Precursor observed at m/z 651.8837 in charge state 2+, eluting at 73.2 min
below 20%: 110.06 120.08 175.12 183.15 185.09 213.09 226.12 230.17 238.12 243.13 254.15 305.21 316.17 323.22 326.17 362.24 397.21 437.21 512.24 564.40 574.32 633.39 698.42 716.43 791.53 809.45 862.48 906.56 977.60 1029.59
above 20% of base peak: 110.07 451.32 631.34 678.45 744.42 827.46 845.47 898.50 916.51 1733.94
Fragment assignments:
| m/z | ion |
|---|---|
| 451.32 | y1 +K(tmtpro) |
| 564.40 | y2 +I |
| 678.45 | y3 +N |
| 791.53 | y4 +L |
| 906.56 | y5 +D |
| 977.60 | y6 +A |
| 213.09 | b2 +DP |
| 326.17 | b3 +L |
| 397.21 | b4 +A |
| 512.24 | b5 +D |
| 185.09 | a2 |
| 305.21 | cleaved tag |
Best hit: DPLADLNIK(tmtpro) - confident
Chemical formula: C52[13C]7H100N12[15N]2O18 | Calculated monoisotopic mass: 1301.7516 Da | Precursor error: +1.0 ppm | Backbone bonds with an ion: 7 of 8 | Precursor neutral mass: 1301.753 Da

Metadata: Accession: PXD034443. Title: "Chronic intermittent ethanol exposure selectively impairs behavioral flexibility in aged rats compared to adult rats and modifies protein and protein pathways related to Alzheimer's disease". Organism(s): Rattus norvegicus. The sample: material: hippocampus; time: young adult (8 weeks old at start); tmt mix: ethanol gavage and water gavage rats; fraction: 19. The proteins were cleaved with trypsin. Acquired on Q Exactive HF.